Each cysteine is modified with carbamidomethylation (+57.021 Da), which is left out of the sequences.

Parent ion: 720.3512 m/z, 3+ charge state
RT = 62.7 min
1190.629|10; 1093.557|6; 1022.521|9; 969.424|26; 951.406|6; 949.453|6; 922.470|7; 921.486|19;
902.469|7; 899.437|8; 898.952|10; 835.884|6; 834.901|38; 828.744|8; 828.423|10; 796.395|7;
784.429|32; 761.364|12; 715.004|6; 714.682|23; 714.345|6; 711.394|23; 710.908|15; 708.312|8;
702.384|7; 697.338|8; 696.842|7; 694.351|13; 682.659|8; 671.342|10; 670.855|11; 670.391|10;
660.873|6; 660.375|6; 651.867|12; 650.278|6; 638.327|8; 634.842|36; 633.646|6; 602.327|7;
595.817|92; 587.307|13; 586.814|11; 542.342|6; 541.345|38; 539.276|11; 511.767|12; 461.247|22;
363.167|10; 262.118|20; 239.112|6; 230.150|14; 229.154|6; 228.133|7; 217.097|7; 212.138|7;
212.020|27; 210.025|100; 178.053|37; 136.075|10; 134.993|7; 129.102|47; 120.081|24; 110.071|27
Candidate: FNTKFESDPATHNEPGVRL [high]
Chemical formula: C95H143N27O31; Error: -5.8 ppm; Bonds covered: 12 of 18; Source protein: Septin-11 (SEPTIN11, Q9NVA2); Protein positions: 62-80; Stretches of unproven order: F1-N2, S7-D8, P15-L19
Annotated peaks:
1190.629|10 y_11; 1093.557|6 y_10; 1022.521|9 y_9; 969.424|26 b_8; 951.406|6 b_8-18; 949.453|6 unknown; 922.470|7 unknown; 921.486|19 y_8;
902.469|7 unknown; 899.437|8 unknown; 898.952|10 y_16^2; 835.884|6 unknown; 834.901|38 y_15^2; 828.744|8 unknown; 828.423|10 unknown; 796.395|7 unknown;
784.429|32 y_7; 761.364|12 y_14^2; 715.004|6 unknown; 714.682|23 precursor-17^3; 714.345|6 precursor-18^3; 711.394|23 unknown; 710.908|15 unknown; 708.312|8 unknown;
702.384|7 unknown; 697.338|8 y_13^2 isotope; 696.842|7 y_13^2; 694.351|13 unknown; 682.659|8 unknown; 671.342|10 unknown; 670.855|11 unknown; 670.391|10 y_6;
660.873|6 unknown; 660.375|6 unknown; 651.867|12 unknown; 650.278|6 unknown; 638.327|8 b_5; 634.842|36 unknown; 633.646|6 unknown; 602.327|7 unknown;
595.817|92 y_11^2; 587.307|13 y_11-17^2; 586.814|11 y_11-18^2; 542.342|6 unknown; 541.345|38 y_5; 539.276|11 unknown; 511.767|12 y_9^2; 461.247|22 y_8^2;
363.167|10 b_3; 262.118|20 b_2; 239.112|6 int. TH; 230.150|14 int. TK; 229.154|6 unknown; 228.133|7 unknown; 217.097|7 unknown; 212.138|7 int. TK-18;
212.020|27 unknown; 210.025|100 unknown; 178.053|37 unknown; 136.075|10 unknown; 134.993|7 unknown; 129.102|47 unknown; 120.081|24 Imm-F; 110.071|27 Imm-H

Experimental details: Sampled organism(s): Homo sapiens. Sample conditions: material: prefrontal cortex, sarkosyl-insoluble filament extract; clinical group: FTLD-TDP type C; extract: sarkosyl-insoluble, chymotrypsin digest; fraction: 4. Peptides were produced with chymotrypsin as the protease. The fragmentation method was HCD, and the measurements were made on Q Exactive Plus.